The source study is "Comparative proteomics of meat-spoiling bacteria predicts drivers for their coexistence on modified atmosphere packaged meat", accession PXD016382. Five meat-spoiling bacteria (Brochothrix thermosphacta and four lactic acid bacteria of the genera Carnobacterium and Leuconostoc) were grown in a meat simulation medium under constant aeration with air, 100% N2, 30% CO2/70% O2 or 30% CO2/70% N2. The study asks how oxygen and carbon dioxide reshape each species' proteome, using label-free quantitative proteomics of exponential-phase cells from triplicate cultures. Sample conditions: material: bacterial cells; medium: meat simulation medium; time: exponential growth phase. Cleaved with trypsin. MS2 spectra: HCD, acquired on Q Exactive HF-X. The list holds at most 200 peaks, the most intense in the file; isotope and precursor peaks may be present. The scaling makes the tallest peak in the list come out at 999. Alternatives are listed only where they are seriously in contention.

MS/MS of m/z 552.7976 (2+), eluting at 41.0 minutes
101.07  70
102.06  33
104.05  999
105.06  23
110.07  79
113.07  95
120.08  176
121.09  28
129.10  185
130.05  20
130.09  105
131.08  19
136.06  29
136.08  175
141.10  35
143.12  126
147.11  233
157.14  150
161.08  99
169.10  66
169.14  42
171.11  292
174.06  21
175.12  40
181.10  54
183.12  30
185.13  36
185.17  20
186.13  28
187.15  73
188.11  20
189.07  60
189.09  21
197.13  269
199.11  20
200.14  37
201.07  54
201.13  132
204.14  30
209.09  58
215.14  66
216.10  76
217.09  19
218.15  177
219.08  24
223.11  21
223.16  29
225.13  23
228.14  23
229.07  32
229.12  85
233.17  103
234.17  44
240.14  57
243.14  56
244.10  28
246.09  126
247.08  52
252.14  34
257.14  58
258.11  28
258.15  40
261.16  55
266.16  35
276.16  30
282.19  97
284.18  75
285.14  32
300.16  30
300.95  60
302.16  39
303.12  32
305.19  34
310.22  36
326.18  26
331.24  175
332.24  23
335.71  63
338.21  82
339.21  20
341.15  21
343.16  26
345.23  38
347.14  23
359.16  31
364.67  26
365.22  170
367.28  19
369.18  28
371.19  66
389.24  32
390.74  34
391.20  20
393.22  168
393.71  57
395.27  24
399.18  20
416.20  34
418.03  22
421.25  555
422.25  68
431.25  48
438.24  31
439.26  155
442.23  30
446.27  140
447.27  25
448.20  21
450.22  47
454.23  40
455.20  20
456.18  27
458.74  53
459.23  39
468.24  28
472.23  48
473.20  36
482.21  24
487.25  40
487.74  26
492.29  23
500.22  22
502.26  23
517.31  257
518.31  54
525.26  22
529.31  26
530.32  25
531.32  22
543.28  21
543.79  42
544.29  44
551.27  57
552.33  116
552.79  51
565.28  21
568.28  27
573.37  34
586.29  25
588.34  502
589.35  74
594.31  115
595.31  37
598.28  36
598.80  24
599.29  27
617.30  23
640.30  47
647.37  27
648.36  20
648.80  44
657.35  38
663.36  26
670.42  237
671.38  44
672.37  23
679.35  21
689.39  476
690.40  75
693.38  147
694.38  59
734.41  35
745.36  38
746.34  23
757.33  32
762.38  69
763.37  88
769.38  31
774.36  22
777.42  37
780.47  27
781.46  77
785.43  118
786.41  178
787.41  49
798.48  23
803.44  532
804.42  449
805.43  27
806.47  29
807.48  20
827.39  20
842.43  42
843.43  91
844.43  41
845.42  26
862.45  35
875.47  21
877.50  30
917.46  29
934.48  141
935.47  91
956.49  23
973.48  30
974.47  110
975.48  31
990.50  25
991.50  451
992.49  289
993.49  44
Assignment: LGMNTAADLAK, firm, 99%
Theoretical neutral mass: 1103.5645 Da
Precursor mass error: +14.6 ppm
Share of listed intensity explained: 48%
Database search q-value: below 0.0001
Measured neutral mass: 1103.581 Da
Order not shown by the fragments: none
Fragment ions: 104.05 -> immonium M | 105.06 -> immonium M M+1 | 129.10 -> y1-H2O | 130.09 -> y1-NH3 | 143.12 -> a2 | 147.11 -> y1 | 157.14 -> int(LA-CO) | 161.08 -> int(GM-CO) | 171.11 -> b2 | 185.13 -> int(LA) | 188.11 -> int(NT-CO) | 189.07 -> int(GM) | 200.14 -> y2-H2O | 201.13 -> y2-NH3 | 216.10 -> int(NT) | 218.15 -> y2 | 229.12 -> int(DL) | 246.09 -> int(MN) | 258.11 -> int(AAD) | 300.16 -> int(ADL) | 302.16 -> b3 | 303.12 -> int(GMN) | 331.24 -> y3 | 332.24 -> y3 M+1 | 347.14 -> int(MNT) | 359.16 -> int(TAAD) | 393.22 -> y8-H2O 2+ | 393.71 -> y8-NH3 2+ | 399.18 -> b4-NH3 | 416.20 -> b4 | 446.27 -> y4 | 447.27 -> y4 M+1 | 458.74 -> y9-H2O 2+ | 459.23 -> y9-NH3 2+ | 487.25 -> y10-H2O 2+ | 487.74 -> y10-NH3 2+ | 500.22 -> b5-NH3 | 517.31 -> y5 | 518.31 -> y5 M+1 | 543.79 -> prec-H2O 2+ | 544.29 -> prec-NH3 2+ | 588.34 -> y6 | 589.35 -> y6 M+1 | 671.38 -> y7-H2O | 689.39 -> y7 | 690.40 -> y7 M+1 | 757.33 -> b8-NH3 | 774.36 -> b8 | 785.43 -> y8-H2O | 786.41 -> y8-NH3 | 803.44 -> y8 | 917.46 -> y9-NH3 | 934.48 -> y9 | 974.47 -> y10-NH3 | 975.48 -> y10-NH3 M+1 | 991.50 -> y10